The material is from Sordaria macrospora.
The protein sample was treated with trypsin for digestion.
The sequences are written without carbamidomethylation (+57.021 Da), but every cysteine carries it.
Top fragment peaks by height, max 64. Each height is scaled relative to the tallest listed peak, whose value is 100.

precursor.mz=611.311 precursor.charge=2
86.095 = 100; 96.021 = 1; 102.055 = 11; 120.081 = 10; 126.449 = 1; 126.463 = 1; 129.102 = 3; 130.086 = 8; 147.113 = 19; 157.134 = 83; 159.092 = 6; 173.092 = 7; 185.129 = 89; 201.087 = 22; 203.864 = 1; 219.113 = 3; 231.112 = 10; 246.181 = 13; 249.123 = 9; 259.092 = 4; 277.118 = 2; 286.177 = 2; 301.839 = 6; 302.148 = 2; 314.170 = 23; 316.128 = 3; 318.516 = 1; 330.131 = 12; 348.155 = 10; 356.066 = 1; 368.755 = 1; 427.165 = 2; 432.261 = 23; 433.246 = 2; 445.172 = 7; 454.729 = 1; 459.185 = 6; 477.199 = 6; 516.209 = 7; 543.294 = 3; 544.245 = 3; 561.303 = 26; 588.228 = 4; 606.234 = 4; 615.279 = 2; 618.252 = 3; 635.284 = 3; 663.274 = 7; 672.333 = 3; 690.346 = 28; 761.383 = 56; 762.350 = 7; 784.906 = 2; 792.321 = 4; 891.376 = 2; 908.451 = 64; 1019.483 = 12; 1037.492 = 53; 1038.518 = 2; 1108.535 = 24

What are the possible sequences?
LAEFAEEWVK (near certain, 99%)

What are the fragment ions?
86.095 = imm. L/I, 102.055 = imm. E, 120.081 = imm. F, 129.102 = y1-H2O, 130.086 = y1-NH3, 147.113 = y1, 157.134 = a2, 159.092 = imm. W, 173.092 = internal AE-CO, 185.129 = b2, 201.087 = internal AE, 219.113 = internal FA, 246.181 = y2, 249.123 = internal EF-CO, 259.092 = internal EE, 277.118 = internal EF, 286.177 = a3, 314.170 = b3, 316.128 = internal EW, 330.131 = internal AEE, 348.155 = internal AEF, 432.261 = y3, 445.172 = internal EEW, 454.729 = y7++, 477.199 = internal EFAE, 516.209 = internal AEEW, 543.294 = y4-H2O, 561.303 = y4, 672.333 = y5-H2O, 690.346 = y5, 761.383 = y6, 908.451 = y7, 1019.483 = y8-H2O, 1037.492 = y8, 1108.535 = y9

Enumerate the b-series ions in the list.
b2 and b3.

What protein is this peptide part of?
ZW10 C-terminal helical domain-containing protein (SMACR_03975, A0A8S9A4C1), residues 626 to 635.

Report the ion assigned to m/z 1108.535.
Ion: y9. m/z: 1108.535. Corresponds to the last 9 residues (AEFAEEWVK), charge 1+.

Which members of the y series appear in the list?
y1, y2, y3, y4, y5, y6, y7, y8 and y9.